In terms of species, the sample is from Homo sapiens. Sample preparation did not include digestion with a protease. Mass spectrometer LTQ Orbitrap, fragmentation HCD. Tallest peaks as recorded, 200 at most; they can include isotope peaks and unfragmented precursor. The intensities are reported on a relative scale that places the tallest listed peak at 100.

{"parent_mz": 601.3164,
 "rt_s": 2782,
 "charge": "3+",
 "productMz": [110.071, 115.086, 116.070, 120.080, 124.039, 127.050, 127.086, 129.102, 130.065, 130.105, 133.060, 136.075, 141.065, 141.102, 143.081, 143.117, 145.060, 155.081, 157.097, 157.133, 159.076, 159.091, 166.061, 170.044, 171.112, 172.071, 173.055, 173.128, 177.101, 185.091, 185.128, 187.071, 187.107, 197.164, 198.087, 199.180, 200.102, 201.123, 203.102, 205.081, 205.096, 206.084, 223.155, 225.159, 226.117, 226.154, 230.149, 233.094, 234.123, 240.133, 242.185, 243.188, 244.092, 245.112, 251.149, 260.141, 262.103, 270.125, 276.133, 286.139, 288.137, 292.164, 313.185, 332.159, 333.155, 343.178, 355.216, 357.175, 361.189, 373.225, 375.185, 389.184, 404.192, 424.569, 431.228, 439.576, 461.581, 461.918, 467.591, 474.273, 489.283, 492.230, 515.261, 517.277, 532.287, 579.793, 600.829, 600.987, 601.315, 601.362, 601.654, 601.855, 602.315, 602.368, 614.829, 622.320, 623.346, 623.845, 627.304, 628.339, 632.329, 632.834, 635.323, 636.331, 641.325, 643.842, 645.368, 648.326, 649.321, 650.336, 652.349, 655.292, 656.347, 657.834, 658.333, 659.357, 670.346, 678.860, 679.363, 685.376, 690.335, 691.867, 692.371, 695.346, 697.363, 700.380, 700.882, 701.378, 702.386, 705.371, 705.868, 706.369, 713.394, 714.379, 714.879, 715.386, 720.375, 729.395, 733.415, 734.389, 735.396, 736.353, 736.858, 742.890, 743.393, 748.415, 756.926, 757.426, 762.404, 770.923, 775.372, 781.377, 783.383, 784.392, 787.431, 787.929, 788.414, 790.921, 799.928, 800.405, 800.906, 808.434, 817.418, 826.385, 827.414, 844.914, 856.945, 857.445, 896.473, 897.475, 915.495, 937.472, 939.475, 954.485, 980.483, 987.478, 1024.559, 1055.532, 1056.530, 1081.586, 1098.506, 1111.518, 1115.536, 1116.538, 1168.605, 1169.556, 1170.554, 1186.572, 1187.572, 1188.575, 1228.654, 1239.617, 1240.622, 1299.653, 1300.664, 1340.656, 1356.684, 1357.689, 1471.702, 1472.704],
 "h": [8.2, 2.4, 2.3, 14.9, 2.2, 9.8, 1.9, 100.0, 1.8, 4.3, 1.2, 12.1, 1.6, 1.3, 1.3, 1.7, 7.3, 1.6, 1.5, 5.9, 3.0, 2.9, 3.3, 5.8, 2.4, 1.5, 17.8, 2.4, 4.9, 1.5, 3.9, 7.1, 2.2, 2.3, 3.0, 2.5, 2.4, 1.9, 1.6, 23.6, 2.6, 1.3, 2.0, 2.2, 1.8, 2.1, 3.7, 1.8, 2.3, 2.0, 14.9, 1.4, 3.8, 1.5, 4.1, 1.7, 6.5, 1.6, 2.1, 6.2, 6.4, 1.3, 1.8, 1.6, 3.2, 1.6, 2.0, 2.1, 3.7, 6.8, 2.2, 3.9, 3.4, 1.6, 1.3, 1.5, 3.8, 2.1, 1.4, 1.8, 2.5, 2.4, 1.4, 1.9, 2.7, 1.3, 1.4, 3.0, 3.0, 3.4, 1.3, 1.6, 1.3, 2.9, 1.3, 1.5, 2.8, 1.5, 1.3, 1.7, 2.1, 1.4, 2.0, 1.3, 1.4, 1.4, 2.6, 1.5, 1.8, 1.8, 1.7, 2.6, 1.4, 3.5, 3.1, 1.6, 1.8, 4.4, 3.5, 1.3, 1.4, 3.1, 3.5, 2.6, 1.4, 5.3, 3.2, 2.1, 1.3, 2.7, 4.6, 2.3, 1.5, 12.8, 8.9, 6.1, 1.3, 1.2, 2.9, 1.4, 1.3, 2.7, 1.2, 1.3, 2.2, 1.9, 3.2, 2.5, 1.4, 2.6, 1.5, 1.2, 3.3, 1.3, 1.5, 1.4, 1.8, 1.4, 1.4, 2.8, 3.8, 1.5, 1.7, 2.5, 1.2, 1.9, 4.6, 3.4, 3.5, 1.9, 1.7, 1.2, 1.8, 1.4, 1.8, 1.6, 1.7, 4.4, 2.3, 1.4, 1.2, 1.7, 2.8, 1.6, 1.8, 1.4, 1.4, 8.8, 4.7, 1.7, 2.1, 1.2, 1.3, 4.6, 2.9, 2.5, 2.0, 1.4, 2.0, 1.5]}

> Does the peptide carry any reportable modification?
No, there is none to report.

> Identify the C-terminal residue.
Alanine, A.

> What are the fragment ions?
205.08 y2 +DA; 262.10 y3 +G; 375.19 y4 +L; 242.19 b2 +IK; 373.23 b3 +M; 474.27 b4 +T; 733.42 b6 +KM; 896.47 b7 +Y; 1024.56 b8 +K; 1081.59 b9 +G; 1228.65 b10 +F; 614.83 b10^2+; 678.86 b11^2+ +Q; 714.38 b12^2+ +A; 770.92 b13^2+ +L; 856.95 b15^2+ +GD; 187.07 y2-H2O; 244.09 y3-H2O; 357.18 y4-H2O; 225.16 b2-NH3; 355.22 b3-H2O; 532.29 b9-H2O^2+; 670.35 b11-NH3^2+; 705.37 b12-H2O^2+; 705.87 b12-NH3^2+; 762.40 b13-NH3^2+; 790.92 b14-NH3^2+; 601.32 precursor^3+; 286.14 internal-LGD; 313.19 internal-QAL; 333.16 internal-GFQ; 343.18 internal-KMT-H2O; 361.19 internal-KMT; 404.19 internal-GFQA; 489.28 internal-KMTK; 492.23 internal-MTKM; 120.08 imm. F; 136.08 imm. Y; 206.08 y2 isotope; 243.19 b2 isotope; 601.65 precursor^3+ isotope; 679.36 b11^2+ isotope; 706.37 b12-NH3^2+ isotope; 714.88 b12^2+ isotope; 715.39 b12^2+ 2nd isotope; 857.45 b15^2+ isotope; 897.48 b7 isotope

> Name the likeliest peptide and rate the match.
IKMTKMYKGFQALGDA (confidence 99%)

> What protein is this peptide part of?
Metalloproteinase inhibitor 1 (TIMP1, P01033), residues 63 to 78.